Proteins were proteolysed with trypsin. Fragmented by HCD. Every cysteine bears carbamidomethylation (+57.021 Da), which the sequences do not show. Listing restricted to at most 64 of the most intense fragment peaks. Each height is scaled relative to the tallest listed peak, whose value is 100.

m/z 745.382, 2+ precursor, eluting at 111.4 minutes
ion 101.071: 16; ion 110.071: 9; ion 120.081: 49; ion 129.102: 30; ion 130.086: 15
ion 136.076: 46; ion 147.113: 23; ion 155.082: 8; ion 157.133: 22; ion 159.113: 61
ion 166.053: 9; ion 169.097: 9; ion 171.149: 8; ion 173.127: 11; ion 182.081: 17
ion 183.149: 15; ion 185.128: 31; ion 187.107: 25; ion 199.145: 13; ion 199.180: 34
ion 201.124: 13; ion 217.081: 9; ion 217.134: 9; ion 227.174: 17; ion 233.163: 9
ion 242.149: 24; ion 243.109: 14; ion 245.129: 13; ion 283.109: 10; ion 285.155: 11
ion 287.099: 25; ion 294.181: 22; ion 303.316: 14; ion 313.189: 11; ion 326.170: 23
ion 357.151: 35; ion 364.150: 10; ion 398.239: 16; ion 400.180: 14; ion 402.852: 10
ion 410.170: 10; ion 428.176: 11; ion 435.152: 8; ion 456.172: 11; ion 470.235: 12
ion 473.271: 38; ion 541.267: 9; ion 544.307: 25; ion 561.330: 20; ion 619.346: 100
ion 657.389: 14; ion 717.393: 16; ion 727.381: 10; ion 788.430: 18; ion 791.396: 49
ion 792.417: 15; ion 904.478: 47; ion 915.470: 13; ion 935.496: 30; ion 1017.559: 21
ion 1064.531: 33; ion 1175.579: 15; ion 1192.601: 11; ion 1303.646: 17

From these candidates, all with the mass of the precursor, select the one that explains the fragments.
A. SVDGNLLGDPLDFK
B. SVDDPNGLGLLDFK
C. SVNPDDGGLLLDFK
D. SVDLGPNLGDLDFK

SVDGNLLGDPLDFK (A).

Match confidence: secure
Identified fragments:
120.081 Imm-F
129.102 y1-18
130.086 y1-17
147.113 y1
159.113 a2
169.097 b2-18
187.107 b2
285.155 int(GNL)
287.099 int(DGN)
294.181 y2
326.170 int(DPL)
398.239 int(GNLL)
400.180 int(DGNL)
456.172 b5-17
619.346 y5
791.396 y7
904.478 y8
1017.559 y9
1064.531 b11-17
1303.646 y12